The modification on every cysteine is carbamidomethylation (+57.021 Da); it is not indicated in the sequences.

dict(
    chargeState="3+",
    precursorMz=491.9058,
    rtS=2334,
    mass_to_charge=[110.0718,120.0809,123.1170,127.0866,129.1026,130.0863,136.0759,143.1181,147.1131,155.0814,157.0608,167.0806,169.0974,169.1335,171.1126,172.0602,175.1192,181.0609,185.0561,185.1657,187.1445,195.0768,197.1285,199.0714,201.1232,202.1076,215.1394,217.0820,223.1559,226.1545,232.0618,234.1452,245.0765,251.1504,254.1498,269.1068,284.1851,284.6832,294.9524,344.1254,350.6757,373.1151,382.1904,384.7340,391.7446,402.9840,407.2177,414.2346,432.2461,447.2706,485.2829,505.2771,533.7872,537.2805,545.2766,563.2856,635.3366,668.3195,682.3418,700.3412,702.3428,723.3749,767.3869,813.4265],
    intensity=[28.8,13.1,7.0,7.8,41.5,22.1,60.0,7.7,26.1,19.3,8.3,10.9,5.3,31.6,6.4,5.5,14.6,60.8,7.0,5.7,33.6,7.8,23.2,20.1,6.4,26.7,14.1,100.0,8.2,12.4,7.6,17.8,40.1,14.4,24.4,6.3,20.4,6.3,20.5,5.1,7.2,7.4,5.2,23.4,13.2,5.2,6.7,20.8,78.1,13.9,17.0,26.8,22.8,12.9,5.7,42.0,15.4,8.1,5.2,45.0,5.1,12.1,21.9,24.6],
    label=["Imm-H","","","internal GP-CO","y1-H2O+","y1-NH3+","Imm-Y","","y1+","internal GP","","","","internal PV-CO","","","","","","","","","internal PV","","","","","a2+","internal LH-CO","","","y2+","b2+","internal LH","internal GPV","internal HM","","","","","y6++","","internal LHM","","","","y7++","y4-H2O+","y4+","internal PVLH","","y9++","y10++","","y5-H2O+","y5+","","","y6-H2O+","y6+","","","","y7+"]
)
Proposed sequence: N[+0.9840]EYGPVLHMPTSK
Chance of being right: 0.99
Calculated monoisotopic mass: 1472.6970 Da; Source protein: Pleiotropic regulator 1 (PLRG1, O43660); Protein positions: 50-62; Neutral mass: 1472.696 Da; Order not fixed by the main ion series: N1-E2, P5-V6, P10-T11

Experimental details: The biological material was derived from Homo sapiens. Proteins were digested with trypsin. For these spectra the fragmentation method was HCD.